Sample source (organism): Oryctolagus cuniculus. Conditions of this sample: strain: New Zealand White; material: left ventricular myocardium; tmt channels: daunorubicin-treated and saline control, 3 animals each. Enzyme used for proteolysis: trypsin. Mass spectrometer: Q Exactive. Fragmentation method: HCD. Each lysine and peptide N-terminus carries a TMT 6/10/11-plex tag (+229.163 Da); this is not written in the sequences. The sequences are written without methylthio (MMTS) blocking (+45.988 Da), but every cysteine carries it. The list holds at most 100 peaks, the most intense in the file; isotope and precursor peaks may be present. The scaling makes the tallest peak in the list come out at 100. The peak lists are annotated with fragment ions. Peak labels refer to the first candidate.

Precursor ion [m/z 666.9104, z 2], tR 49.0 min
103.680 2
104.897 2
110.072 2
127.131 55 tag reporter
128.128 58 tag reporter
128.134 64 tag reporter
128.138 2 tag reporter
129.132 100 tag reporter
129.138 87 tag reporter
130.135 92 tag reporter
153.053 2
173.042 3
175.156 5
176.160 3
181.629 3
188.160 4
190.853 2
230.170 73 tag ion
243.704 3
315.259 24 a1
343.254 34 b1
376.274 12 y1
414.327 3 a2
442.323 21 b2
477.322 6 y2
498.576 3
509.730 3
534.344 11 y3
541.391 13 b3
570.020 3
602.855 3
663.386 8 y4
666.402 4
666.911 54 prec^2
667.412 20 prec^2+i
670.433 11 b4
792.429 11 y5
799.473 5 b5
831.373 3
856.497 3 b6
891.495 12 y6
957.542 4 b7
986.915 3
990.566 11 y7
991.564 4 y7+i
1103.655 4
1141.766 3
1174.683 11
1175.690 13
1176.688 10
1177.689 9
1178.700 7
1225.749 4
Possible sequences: {"IVVEEGTK": "near certain, 99%"}
Modifications: only the fixed ones
Calculated monoisotopic mass: 1331.8066 Da
Organism: Oryctolagus cuniculus
Neutral mass: 1331.806 Da
Residues whose order the peaks leave open: none